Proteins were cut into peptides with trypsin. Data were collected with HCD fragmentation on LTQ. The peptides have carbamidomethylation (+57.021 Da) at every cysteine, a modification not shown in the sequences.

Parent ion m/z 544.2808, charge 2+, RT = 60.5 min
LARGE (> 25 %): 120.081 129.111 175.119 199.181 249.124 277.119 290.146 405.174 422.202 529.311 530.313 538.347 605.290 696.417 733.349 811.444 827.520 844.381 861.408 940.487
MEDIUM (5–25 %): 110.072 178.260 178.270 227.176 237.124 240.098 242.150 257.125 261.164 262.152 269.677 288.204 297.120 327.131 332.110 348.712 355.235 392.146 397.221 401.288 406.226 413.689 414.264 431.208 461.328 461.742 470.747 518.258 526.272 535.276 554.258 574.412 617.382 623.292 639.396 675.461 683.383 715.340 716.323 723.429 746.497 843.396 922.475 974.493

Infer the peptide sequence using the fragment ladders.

The precursor m/z of 544.2808 at charge 2+ translates to a neutral mass of 1086.547 Da.

With water plus a proton (19.018) as the starting point, the y ladder from the C-terminus reads:
y1 175.119: +156.101 = R
y2 288.204: +113.085 = L/I
y3 401.288: +113.084 = L/I
y4 538.347: +137.059 = H
y5 639.396: +101.049 = T
y6 696.417: +57.021 = G
y7 811.444: +115.027 = a gap consistent with D
y8 940.487: +129.043 = E
Spacing between the final y ion and MH+: 147.07 = F

b series, reading in from the N-terminus, initial value a proton (1.007):
b2 277.119: +276.112 = a mass that would fit E + F
b3 392.146: +115.027 = a gap consistent with D

Partial sequence: FE<115.027>GTHLLR. L is written for L/I.

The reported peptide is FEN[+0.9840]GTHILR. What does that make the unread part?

- N[+0.9840]: calculated 115.027, observed 115.027
Peptide mass: 1086.546 Da (calculated).

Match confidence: 99%
Annotation:
811.444: y7
120.081: Imm-F
249.124: a2
175.119: y1
696.417: y6
940.487: y8
538.347: y4
277.119: b2
406.226: y7++
288.204: y2
461.742: y8-H2O++
261.164: y4-NH3++
470.747: y8++
401.288: y3
348.712: y6++
535.276: prec-H2O++
639.396: y5
110.072: Imm-H
269.677: y4++
922.475: y8-H2O
392.146: b3
397.221: y7-H2O++